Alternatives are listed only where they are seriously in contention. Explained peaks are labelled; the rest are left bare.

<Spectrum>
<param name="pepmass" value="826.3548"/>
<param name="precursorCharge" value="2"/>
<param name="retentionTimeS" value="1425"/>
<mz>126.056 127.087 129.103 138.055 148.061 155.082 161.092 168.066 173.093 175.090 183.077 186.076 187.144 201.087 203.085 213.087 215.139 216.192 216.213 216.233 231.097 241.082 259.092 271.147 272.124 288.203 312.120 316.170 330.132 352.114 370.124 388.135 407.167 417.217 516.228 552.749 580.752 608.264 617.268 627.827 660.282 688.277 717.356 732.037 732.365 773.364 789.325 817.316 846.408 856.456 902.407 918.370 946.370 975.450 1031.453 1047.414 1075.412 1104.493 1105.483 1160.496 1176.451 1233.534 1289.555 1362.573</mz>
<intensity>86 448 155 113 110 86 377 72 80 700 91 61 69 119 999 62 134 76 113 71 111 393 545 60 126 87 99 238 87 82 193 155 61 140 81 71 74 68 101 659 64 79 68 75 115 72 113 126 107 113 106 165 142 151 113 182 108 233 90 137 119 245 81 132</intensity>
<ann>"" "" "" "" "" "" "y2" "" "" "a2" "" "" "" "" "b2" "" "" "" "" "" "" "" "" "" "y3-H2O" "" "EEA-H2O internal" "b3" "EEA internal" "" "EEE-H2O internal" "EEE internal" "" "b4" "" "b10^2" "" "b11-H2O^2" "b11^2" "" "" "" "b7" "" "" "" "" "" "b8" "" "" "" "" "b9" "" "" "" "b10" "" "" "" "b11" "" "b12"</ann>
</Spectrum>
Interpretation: AMLTGKDEEEEEEAA, probability 99%
Modifications: none
Calculated monoisotopic mass: 1650.6931 Da
Mass error: +1.2 ppm
Cleavages seen: 10 of 14
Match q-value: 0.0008
From protein: EF-hand domain-containing protein (HERILL_LOCUS8170, A0A7R8YX06)
Protein positions: 206-220
Taxon: Hermetia illucens

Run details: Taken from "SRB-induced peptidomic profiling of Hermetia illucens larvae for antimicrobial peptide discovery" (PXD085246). Species sampled: Hermetia illucens. Recorded for this sample: material: whole larvae; time: fifth-instar larvae, 24 h after challenge; treatment: untreated control; extract: 8 M urea lysate, ultrafiltration filtrate (peptides). The spectra come from peptides that were not subjected to protease digestion. MS instrument: Q Exactive HF-X | fragmentation: HCD.